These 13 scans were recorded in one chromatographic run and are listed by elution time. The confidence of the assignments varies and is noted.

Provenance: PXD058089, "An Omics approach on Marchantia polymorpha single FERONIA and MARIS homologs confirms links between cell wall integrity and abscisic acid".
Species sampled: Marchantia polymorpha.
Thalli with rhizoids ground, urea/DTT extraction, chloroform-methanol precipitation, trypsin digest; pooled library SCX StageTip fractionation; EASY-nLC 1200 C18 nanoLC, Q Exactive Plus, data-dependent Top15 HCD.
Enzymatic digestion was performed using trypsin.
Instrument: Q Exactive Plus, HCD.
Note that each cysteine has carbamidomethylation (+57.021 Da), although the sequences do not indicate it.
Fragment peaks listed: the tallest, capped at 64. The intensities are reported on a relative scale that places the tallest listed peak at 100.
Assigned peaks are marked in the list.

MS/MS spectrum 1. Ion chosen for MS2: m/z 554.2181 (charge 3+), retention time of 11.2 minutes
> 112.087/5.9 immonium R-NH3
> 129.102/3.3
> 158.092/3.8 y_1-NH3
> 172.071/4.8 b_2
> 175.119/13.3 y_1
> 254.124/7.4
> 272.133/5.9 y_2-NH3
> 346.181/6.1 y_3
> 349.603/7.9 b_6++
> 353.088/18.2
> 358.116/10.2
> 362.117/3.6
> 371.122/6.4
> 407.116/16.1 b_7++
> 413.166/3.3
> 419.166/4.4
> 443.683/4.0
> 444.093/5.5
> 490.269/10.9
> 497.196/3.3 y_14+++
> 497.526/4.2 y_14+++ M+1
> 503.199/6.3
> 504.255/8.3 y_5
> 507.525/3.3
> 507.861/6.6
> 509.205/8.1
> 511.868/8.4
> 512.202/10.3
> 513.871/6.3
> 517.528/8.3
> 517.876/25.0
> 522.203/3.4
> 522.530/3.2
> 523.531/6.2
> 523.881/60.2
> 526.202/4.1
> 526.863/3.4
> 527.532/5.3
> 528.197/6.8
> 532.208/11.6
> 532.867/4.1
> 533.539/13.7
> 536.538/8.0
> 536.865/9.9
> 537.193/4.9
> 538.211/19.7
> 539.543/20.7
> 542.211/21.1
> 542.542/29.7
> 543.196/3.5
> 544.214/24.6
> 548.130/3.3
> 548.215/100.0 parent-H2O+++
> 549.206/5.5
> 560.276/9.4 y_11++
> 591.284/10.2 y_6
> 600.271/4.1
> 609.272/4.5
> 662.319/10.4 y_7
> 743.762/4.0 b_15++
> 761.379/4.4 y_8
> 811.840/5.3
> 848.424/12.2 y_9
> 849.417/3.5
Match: NGGCDRDSVASGTGNR, carrying a calcium ion in place of two protons (+37.947 Da) at an undetermined site
Conf.: highly likely, 90%
Lower-ranked matches: none
From protein: Uncharacterized protein (AXG93_2193s1040, A0A176VRI4) | Residues: 78-93

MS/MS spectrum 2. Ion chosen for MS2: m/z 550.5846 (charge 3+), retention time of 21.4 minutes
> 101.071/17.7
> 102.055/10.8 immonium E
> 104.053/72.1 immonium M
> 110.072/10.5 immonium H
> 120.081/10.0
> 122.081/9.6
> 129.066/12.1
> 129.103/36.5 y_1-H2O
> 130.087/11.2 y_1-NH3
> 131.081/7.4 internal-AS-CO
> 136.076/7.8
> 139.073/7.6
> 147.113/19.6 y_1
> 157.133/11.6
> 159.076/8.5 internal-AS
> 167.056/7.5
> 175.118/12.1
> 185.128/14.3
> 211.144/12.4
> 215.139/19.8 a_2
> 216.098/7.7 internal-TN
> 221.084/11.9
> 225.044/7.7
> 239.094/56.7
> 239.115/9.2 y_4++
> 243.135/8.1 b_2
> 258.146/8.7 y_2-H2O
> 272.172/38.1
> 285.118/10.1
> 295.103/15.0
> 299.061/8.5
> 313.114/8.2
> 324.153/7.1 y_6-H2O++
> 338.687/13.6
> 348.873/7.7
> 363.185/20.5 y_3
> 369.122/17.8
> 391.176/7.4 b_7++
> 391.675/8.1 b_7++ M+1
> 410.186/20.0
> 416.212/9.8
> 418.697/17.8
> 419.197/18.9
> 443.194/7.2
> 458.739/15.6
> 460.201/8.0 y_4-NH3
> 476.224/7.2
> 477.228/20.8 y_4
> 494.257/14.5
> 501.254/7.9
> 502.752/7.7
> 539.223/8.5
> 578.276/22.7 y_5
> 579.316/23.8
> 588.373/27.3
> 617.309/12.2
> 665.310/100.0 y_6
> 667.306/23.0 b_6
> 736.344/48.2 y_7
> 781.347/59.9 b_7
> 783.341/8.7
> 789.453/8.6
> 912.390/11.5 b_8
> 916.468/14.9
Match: IETHDANMASTNSEK via the M+2 peak
Conf.: almost certain, 99%
Lower-ranked matches: none
PTMs: none | Calculated monoisotopic mass: 1646.7206 Da | Bonds covered: 9 of 14

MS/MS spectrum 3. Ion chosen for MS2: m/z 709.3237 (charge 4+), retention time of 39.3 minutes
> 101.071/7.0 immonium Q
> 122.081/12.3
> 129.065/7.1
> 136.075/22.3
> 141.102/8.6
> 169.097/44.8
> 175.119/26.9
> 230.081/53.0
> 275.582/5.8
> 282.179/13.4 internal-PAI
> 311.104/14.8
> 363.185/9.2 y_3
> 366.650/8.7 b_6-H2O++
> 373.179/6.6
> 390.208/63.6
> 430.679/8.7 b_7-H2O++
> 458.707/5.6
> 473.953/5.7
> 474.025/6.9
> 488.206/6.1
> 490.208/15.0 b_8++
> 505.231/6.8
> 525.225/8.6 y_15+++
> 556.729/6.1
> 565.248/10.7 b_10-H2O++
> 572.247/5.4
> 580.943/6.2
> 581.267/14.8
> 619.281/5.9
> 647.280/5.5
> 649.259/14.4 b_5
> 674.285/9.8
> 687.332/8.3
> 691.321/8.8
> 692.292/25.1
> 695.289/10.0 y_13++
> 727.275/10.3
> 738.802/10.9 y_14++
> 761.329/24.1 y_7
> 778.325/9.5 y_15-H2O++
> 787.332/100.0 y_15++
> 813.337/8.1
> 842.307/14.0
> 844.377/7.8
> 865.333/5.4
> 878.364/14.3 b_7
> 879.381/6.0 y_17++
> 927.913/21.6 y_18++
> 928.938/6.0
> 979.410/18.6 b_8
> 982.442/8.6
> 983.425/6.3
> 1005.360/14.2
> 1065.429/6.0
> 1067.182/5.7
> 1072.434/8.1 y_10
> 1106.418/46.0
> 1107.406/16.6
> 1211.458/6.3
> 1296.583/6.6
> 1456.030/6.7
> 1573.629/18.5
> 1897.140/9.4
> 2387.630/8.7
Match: RM[+15.9949]ESETQTPAIPSTSESSHPDADSEK via the M+1 peak
Conf.: highly likely, 90%
Lower-ranked matches: none
PTMs: oxidation on M2 | Calculated monoisotopic mass: 2832.2356 Da | Bonds covered: 10 of 25

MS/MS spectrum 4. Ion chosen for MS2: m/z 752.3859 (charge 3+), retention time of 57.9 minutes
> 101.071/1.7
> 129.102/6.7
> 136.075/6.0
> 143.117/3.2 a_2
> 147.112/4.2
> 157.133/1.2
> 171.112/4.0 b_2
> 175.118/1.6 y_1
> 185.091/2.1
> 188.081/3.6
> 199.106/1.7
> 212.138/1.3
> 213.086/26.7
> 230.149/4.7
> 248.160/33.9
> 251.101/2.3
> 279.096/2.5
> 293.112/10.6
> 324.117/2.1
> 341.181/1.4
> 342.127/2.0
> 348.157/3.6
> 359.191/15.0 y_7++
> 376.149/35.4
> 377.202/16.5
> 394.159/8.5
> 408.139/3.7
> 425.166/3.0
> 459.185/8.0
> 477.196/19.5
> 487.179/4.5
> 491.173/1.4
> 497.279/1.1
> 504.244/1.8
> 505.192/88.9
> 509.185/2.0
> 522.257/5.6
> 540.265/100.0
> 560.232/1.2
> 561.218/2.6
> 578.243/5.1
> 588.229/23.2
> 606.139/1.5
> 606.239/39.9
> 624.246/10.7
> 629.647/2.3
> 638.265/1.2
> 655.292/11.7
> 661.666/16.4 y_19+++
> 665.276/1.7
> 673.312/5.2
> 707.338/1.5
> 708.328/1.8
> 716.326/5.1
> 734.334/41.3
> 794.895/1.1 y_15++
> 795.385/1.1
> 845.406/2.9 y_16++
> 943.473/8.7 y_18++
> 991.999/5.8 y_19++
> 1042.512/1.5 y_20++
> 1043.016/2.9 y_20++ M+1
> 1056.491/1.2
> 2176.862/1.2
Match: AVTPPVTISTRPSDDSNNGVAR via the M+1 peak
Conf.: more likely than not, 70%
Lower-ranked matches: something unlisted (less likely, 30%)

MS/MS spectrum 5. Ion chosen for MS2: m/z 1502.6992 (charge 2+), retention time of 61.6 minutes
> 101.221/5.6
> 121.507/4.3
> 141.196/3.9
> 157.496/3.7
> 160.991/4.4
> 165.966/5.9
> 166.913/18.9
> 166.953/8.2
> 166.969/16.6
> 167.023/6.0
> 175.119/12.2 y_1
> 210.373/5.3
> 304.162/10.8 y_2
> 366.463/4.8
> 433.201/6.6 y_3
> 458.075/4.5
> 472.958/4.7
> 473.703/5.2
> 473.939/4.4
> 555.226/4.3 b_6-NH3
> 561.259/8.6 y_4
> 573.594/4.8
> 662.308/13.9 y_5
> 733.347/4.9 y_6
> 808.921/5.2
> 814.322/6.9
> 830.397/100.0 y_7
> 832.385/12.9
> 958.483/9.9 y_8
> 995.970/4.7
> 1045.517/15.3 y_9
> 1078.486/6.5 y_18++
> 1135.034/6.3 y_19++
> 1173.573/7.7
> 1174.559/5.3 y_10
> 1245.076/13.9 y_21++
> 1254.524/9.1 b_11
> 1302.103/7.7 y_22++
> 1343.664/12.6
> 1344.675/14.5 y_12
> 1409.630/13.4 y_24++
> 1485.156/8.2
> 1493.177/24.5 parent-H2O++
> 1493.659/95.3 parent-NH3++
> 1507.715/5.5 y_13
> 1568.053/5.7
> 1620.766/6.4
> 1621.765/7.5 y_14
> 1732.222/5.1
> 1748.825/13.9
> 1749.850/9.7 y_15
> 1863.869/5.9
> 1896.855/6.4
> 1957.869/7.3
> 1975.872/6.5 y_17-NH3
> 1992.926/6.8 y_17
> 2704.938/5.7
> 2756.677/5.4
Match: NANTNGYLYQDQNYGLQ[+0.9840]SKPATQEER via the M+1 peak
Conf.: highly likely, 85%
Lower-ranked matches: something unlisted (less likely, 15%)
PTMs: deamidation on Q17 | Calculated monoisotopic mass: 3002.3642 Da | Bonds covered: 20 of 25 | From protein: Ricin B lectin domain-containing protein (AXG93_2646s1090, A0A176W4Q4) | Residues: 152-177

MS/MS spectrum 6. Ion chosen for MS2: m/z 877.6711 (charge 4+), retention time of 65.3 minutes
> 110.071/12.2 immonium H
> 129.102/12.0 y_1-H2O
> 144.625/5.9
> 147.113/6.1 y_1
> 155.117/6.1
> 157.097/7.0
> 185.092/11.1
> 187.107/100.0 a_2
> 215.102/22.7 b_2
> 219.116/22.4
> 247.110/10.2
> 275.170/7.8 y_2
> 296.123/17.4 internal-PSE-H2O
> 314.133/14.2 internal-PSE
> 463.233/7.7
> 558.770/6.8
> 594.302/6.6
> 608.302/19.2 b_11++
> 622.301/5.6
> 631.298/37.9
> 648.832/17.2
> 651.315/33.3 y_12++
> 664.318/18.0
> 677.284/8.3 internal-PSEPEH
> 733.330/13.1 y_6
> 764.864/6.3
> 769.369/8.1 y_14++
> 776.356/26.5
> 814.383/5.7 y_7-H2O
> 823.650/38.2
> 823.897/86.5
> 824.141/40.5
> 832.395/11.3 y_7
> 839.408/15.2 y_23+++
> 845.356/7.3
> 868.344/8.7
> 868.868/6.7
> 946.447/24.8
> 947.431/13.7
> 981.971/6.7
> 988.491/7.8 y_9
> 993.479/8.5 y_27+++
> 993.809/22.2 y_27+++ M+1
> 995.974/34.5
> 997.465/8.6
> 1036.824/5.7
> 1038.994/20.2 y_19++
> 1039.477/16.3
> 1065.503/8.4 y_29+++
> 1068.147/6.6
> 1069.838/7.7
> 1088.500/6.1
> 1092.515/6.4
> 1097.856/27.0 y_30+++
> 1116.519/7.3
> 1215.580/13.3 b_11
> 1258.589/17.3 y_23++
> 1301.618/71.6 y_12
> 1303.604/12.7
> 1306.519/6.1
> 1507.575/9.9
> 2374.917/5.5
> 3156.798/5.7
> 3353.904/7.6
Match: DVPSEPEHVPKDVPSEPEHVPSEGVVAEEEQK via the M+2 peak
Conf.: highly likely, 90%
Lower-ranked matches: none
PTMs: none | Calculated monoisotopic mass: 3504.6533 Da | Bonds covered: 13 of 31 | From protein: AIG1-type G domain-containing protein (AXG93_3296s1110, A0A176WM66) | Residues: 542-573

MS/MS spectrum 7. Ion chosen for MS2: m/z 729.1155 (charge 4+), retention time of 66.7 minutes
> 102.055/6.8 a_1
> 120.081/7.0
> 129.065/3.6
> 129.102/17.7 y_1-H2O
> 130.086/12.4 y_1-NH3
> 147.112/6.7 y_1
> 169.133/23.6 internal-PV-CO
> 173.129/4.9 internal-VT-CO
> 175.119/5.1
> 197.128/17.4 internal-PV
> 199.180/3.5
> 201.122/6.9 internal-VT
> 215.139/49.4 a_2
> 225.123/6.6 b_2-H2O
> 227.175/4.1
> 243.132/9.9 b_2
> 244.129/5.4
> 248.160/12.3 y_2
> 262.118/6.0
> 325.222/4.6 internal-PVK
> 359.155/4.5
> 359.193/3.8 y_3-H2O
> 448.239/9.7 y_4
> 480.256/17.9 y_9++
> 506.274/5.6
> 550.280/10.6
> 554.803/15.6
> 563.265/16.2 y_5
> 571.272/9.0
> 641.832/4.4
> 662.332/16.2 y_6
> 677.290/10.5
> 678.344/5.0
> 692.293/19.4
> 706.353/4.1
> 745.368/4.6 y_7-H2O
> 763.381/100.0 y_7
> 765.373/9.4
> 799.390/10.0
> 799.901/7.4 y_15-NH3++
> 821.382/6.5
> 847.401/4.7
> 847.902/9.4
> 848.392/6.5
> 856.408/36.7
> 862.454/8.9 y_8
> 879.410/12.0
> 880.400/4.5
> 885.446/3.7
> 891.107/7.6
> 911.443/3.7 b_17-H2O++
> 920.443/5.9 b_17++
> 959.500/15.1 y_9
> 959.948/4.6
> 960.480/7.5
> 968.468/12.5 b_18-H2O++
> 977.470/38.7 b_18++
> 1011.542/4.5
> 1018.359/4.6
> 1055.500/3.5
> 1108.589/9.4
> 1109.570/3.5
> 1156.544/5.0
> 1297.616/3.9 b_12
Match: EIPVKEASNEEAKVEGENPVTVDAETK via the M+1 peak
Conf.: highly likely, 90%
Lower-ranked matches: none
PTMs: none | Calculated monoisotopic mass: 2911.4298 Da | Bonds covered: 11 of 26 | From protein: Cytochrome b5 heme-binding domain-containing protein (AXG93_4368s1010, A0A176VZI5) | Residues: 170-196

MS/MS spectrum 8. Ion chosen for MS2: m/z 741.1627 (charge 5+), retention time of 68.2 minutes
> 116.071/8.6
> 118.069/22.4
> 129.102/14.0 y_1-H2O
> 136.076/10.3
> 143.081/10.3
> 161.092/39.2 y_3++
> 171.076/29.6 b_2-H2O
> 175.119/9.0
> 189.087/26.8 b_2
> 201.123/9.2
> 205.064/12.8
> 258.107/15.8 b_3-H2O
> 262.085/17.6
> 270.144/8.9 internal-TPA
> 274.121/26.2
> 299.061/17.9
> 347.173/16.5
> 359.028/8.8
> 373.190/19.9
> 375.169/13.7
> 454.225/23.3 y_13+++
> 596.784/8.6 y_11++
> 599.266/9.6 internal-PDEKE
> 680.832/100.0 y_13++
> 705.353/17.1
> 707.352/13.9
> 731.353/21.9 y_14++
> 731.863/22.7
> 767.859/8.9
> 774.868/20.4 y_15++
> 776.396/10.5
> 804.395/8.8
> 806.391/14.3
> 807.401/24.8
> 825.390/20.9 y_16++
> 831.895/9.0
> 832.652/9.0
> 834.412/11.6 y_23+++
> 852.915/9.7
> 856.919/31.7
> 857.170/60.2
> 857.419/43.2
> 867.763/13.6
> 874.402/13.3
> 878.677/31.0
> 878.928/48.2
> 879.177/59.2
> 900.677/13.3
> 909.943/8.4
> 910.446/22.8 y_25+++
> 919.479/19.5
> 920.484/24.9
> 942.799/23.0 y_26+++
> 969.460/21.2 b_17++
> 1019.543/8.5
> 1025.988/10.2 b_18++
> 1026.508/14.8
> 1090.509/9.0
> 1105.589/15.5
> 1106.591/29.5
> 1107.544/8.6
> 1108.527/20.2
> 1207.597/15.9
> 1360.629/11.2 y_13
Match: TSSPDEKEPEVIRPQEDITSTPAGEEIKDEASSK via the M+2 peak
Conf.: highly likely, 90%
Lower-ranked matches: none
PTMs: none | Calculated monoisotopic mass: 3698.7647 Da | Bonds covered: 11 of 33 | From protein: Uncharacterized protein (AXG93_2381s1380, A0A176VQ56) | Residues: 3156-3189

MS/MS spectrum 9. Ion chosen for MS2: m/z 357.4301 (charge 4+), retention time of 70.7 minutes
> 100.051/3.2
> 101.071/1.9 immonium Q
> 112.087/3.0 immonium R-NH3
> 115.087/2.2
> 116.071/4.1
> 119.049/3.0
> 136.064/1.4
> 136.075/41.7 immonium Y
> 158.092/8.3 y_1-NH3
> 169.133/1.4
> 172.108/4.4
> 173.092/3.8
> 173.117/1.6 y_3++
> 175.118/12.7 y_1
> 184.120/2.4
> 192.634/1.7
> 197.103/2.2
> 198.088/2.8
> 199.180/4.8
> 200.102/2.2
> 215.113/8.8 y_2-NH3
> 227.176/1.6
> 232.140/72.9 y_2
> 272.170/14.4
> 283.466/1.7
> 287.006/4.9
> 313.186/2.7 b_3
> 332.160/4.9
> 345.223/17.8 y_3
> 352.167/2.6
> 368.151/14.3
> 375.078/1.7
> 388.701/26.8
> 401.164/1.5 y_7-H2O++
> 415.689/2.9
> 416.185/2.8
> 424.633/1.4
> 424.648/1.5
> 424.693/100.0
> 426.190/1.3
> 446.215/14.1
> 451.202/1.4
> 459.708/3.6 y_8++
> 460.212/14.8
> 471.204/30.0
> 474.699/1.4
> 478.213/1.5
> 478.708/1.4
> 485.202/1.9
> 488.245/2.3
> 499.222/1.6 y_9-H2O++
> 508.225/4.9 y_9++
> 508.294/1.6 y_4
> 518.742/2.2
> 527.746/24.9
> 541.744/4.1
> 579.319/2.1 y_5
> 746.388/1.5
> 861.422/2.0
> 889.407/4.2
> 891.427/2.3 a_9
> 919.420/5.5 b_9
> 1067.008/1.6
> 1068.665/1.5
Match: IAQVPVSDAYLGR with a calcium ion in place of two protons (+37.947 Da); the site is not settled
Conf.: highly likely, 90%
Lower-ranked matches: none
From protein: ATP synthase subunit alpha, chloroplastic (atpA, A0A2Z6DT34) | Residues: 95-107

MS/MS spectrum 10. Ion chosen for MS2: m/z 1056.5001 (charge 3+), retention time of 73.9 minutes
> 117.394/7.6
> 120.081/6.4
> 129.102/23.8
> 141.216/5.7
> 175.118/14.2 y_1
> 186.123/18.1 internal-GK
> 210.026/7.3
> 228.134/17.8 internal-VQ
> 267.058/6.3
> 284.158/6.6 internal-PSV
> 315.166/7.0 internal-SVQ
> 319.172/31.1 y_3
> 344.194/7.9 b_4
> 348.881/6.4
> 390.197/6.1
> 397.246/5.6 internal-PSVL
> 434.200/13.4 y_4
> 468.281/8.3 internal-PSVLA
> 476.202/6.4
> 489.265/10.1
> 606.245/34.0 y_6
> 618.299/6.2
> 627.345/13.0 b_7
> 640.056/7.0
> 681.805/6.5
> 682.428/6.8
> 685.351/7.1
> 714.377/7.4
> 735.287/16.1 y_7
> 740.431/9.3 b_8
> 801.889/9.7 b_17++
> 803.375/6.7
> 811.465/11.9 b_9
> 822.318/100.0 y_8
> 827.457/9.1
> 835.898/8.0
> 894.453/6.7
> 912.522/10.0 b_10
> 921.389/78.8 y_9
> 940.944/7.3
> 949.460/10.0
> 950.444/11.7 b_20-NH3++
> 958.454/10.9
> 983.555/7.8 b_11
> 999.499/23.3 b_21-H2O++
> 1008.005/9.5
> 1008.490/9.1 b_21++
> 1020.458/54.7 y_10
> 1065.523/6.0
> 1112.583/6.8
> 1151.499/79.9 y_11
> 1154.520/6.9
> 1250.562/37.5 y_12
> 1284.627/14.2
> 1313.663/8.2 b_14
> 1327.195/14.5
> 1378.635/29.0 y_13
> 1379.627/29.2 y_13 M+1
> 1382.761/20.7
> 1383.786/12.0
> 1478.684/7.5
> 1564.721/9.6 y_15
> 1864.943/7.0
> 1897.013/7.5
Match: ASGKPSVLATANSESN[+0.9840]SSVQVMVVSEGDDGSR via the M+1 peak
Conf.: about even, 50%
Lower-ranked matches: ASGKPSVLATANSESNSSVQVMVVSEGDDGSR via the M+2 peak (less likely, 25%); ASGKPSVLATAN[+0.9840]SESNSSVQVMVVSEGDDGSR via the M+1 peak (less likely, 5%); something unlisted (less likely, 20%)
The extra dalton could be deamidation or an isotope peak.

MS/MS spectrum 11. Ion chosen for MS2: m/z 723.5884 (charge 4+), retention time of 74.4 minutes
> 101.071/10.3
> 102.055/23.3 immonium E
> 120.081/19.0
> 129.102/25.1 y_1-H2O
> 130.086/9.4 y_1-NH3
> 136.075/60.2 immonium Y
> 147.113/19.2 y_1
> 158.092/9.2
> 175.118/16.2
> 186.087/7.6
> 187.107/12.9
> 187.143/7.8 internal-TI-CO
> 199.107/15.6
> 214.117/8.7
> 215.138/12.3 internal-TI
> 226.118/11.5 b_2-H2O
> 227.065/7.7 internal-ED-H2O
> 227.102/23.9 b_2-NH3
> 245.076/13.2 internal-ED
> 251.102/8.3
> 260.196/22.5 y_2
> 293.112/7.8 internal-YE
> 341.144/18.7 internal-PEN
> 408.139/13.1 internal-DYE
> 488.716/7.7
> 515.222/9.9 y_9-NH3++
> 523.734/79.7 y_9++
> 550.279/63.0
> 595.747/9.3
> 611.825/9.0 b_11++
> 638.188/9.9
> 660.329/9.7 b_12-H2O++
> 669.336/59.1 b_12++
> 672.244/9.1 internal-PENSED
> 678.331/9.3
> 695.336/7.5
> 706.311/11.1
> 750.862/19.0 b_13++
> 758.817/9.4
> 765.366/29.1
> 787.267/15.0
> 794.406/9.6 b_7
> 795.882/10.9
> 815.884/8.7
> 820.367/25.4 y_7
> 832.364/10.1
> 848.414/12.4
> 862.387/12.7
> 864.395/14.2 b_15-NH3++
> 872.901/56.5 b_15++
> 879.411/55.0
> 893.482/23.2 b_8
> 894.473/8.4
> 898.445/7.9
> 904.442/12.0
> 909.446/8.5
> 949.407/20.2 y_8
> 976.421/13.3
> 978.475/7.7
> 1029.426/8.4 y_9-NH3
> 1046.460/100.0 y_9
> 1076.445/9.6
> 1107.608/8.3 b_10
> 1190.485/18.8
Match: DKLNSHVVTIDDYEDVPENSEDDLK via the M+2 peak
Conf.: almost certain, 99%
Lower-ranked matches: none
PTMs: none | Calculated monoisotopic mass: 2888.3200 Da | Bonds covered: 12 of 24 | From protein: Granulins domain-containing protein (AXG93_1409s1010, A0A176WIZ1) | Residues: 230-254

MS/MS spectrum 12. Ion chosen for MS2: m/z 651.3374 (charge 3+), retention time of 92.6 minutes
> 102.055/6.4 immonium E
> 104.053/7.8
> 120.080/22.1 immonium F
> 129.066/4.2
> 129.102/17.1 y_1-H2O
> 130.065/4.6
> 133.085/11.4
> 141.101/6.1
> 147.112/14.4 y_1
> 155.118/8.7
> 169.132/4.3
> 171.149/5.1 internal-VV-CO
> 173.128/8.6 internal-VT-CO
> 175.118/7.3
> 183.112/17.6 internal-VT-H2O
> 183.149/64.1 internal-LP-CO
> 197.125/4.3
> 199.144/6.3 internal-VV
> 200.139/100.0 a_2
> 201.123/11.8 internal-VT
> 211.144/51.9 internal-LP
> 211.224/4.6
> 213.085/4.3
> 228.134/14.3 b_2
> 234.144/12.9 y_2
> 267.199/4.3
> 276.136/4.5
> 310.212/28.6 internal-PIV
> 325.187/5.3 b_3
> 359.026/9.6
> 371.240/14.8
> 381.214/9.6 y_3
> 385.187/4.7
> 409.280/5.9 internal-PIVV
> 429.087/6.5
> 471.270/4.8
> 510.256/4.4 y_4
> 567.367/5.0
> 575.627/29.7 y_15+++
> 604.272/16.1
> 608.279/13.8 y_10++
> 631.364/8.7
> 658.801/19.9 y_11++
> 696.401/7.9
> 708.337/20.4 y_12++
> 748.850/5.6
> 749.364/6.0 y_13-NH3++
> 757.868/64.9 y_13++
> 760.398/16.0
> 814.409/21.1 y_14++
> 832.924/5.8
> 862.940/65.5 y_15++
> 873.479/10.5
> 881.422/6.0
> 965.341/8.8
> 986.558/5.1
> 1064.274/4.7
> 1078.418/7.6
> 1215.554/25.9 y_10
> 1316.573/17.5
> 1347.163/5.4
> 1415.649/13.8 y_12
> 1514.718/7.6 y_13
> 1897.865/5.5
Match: NLPIVVTPSQLEEEFSK, carrying a sodium ion in place of a proton (+21.982 Da) at an undetermined site
Conf.: highly likely, 90%
Lower-ranked matches: none
From protein: NTF2 domain-containing protein (AXG93_1593s1500, A0A176WNK1) | Residues: 323-339

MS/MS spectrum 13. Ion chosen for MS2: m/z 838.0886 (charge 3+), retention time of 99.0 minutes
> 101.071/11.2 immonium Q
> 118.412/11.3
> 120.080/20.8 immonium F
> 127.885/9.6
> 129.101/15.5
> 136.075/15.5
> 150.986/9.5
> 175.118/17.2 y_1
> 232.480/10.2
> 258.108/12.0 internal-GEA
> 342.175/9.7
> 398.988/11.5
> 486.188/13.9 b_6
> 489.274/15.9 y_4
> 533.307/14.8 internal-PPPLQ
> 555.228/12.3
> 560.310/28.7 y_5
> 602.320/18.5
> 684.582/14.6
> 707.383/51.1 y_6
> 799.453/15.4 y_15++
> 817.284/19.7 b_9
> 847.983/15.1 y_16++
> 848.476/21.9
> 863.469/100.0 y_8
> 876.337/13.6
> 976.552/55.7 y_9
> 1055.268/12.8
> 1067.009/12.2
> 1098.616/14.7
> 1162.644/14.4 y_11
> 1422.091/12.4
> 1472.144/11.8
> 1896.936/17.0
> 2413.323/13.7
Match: GGNGEASDEPPPLQSVLGVFASLNR via the M+1 peak
Conf.: highly likely, 90%
Lower-ranked matches: none
PTMs: none | Calculated monoisotopic mass: 2510.2401 Da | Bonds covered: 10 of 24 | From protein: DUF1995 domain-containing protein (AXG93_4085s1120, A0A176WJB0) | Residues: 349-373